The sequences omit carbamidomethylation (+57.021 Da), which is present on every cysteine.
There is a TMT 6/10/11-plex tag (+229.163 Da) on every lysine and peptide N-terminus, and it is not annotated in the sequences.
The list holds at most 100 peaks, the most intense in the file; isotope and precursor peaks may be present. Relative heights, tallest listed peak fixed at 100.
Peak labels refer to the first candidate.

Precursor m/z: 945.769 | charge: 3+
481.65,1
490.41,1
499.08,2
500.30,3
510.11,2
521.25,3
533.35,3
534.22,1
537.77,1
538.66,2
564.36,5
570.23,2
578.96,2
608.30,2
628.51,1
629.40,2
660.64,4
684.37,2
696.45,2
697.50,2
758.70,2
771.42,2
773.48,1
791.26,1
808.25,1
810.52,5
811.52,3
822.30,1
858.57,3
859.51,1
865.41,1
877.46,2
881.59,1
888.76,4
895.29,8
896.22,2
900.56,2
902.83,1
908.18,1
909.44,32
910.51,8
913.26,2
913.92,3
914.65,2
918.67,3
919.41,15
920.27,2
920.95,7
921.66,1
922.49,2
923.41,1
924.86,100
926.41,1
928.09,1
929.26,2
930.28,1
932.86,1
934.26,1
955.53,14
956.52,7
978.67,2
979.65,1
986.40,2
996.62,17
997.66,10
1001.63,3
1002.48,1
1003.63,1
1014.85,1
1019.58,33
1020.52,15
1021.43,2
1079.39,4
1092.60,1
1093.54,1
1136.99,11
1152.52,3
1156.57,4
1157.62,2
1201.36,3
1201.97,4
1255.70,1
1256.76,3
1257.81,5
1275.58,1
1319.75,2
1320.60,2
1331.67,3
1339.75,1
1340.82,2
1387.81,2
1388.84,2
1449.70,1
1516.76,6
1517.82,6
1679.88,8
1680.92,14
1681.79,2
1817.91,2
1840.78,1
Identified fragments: 564.36 y4 | 922.49 y8 | 1019.58 y9 +P | 1156.57 y10 +H | 660.64 y11²⁺ +Y | 533.35 b3 +GFV | 696.45 b4 +Y | 810.52 b5 +N | 996.62 b7 +VS | 1256.76 b9 +PY | 1516.76 b11 +ME | 1679.88 b12 +Y | 1136.99 b18²⁺ | 1257.81 b20²⁺ +EL | 534.22 b3 13C | 811.52 b5 13C | 923.41 y8 13C | 997.66 b7 13C | 1020.52 y9 13C | 1157.62 y10 13C | 1517.82 b11 13C
Rank 1: GFVYNVSPYMEYHPGGEDELM[Oxidation]R
Conf.: firm
Other possibilities: n/a
Modifications: oxidation on M21
Chemical formula: C124[13C]4H184N29[15N]O39S2
Theoretical neutral mass: 2834.2883 Da
Intensity explained: 30%
Bond coverage: 11 of 21
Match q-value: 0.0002
Protein match: Cytochrome b5 reductase 4 (CYB5R4, Q7L1T6)
Location: 77-98
Species: Homo sapiens
Order taken from the database: G1-V3, V6-S7, P8-Y9, M10-E11, G15-D18, E19-L20, M21-R22

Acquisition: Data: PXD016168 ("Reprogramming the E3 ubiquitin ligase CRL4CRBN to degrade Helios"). This one is from Homo sapiens. Sample conditions: run type: fraction series; strain: Jurkat; material: cells; health: T-cell acute lymphoblastic leukemia cell line; time: 4 hours; tmt channels: vehicle (DMSO) x3, ALV1 1 µM, ALV2 1 µM; fraction: 20. Proteins were digested with trypsin. Measured on Orbitrap Fusion Lumos (CID). Fragment m/z values are accurate only to about 0.5.